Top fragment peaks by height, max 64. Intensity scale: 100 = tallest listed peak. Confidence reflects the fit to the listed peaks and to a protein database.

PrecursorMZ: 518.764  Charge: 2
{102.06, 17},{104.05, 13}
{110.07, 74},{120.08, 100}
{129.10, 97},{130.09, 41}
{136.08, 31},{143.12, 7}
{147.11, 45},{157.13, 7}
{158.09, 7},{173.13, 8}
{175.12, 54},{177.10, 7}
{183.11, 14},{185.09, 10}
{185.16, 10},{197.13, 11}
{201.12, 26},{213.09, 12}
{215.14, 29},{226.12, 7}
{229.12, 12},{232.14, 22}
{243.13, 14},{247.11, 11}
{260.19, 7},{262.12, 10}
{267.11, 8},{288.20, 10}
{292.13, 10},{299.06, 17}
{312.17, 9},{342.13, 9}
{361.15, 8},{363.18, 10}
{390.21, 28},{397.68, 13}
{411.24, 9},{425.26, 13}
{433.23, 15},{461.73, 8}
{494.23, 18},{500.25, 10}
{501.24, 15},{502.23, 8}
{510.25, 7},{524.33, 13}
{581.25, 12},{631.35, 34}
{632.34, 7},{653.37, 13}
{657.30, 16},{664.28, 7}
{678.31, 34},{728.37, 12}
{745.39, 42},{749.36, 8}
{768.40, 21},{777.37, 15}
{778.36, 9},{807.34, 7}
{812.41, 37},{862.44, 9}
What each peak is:
175.12 y1+
390.21 y3+
631.35 y5+
745.39 y6+
292.13 b3+
158.09 y1-NH3+
500.25 y4-H2O+
728.37 y6-NH3+
501.24 b5-H2O+
502.23 b5-NH3+
510.25 precursor-NH3++
120.08 imm. F
Interpretation: SGFNLQTNR
Reliability: 95%
PTMs: none; Molecular formula: C43H69N15O15; Monoisotopic mass: 1035.5098 Da; Explained intensity: 27%; Bond coverage: 4 of 8; Protein: VWFD domain-containing protein (DPMN_105036, A0A9D4H8U5); Position in protein: 1770-1778; Observed mass: 1035.513 Da; Order not shown by the fragments: S1-F3, L5-Q6, T7-N8

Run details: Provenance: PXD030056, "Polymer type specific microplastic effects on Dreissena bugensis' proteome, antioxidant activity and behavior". This one is from Dreissena rostriformis bugensis. Experimental condition: material: digestive gland. The proteins had been digested by trypsin. The data come from Q Exactive HF-X.